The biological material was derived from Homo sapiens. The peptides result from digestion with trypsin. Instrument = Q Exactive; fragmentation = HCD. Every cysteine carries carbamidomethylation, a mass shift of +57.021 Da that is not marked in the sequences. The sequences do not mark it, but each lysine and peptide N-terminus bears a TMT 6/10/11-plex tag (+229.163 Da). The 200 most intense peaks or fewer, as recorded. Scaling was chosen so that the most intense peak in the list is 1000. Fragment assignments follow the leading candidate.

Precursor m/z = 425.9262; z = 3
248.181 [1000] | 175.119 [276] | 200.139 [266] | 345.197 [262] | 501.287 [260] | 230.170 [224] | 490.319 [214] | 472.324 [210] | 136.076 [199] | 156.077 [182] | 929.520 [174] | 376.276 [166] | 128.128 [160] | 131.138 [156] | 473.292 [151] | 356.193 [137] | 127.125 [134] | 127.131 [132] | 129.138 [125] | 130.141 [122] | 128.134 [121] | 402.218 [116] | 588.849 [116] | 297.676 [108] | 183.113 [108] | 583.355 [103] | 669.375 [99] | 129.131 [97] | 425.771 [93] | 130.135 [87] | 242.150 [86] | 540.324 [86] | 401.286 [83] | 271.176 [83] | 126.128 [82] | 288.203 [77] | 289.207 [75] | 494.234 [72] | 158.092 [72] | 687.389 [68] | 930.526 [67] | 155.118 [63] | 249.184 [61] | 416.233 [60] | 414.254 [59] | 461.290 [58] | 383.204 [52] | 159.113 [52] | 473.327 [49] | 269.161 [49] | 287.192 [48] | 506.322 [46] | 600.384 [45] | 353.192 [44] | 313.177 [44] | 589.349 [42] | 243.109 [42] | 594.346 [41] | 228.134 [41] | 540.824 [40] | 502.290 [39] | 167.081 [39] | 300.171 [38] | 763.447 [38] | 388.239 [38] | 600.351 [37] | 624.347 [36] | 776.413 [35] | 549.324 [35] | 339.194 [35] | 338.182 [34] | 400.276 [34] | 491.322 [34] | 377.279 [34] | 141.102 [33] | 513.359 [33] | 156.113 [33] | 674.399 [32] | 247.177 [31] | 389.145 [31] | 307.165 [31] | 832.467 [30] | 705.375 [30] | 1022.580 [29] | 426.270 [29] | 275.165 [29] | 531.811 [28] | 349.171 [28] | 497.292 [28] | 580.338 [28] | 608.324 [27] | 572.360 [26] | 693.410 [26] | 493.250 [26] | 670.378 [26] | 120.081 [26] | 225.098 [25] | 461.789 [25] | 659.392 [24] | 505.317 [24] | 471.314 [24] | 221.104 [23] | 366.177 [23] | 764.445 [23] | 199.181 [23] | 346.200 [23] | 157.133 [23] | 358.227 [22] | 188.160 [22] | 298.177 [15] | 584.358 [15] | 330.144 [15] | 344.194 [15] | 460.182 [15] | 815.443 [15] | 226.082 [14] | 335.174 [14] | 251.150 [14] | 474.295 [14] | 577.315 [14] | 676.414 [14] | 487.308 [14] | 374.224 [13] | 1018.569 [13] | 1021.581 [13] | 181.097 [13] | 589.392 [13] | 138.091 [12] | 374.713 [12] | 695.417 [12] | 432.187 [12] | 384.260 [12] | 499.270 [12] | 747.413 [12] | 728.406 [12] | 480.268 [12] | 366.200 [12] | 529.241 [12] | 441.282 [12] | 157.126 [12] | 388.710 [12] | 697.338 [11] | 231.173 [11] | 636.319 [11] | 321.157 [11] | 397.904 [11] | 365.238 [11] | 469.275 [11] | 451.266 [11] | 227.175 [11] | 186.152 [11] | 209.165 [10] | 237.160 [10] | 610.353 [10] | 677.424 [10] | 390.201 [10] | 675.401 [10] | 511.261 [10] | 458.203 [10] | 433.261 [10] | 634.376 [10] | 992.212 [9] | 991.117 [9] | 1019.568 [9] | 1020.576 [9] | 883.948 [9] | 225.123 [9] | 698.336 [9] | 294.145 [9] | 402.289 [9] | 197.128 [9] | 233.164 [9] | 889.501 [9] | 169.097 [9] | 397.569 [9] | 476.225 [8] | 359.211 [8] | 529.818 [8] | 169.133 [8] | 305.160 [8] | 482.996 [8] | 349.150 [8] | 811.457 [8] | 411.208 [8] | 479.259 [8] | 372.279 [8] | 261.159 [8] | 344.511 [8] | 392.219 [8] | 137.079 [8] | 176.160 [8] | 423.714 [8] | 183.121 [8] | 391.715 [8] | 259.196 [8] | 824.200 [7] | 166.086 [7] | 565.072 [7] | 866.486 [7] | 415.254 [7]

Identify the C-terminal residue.
Lysine, i.e. K.

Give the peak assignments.
y1 +K at 376.276, y2 +N at 490.319, y3 +V at 589.392, y4 +S at 676.414, b1 +D at 345.197, b2 +G at 402.218, b3 +V at 501.287, b4 +V at 600.351, b5 +S at 687.389, y3-NH3 at 572.360, y4-NH3 at 659.392, b5-H2O at 669.375, a2 at 374.224, a3 at 473.292, intact tag at 230.170, reporter at 126.128, reporter at 127.125, reporter at 127.131, reporter at 128.128, reporter at 128.134, reporter at 129.131, reporter at 129.138, reporter at 130.135, reporter at 130.141, reporter at 131.138, intact tag isotope at 231.173, b1 isotope at 346.200, y1 isotope at 377.279, a3 isotope at 474.295, y2 isotope at 491.322, b3 isotope at 502.290, b5-H2O isotope at 670.378

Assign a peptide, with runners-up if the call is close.
1. DGVVSVNK | 99%

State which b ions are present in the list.
b1, b2, b3, b4 and b5.

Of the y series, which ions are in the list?
y1, y2, y3 and y4.

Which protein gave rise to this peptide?
Nidogen-2 (NID2, Q14112), residues 1336 to 1343.

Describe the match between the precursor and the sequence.
The m/z should be 425.9273 in theory, so the error is -2.5 ppm.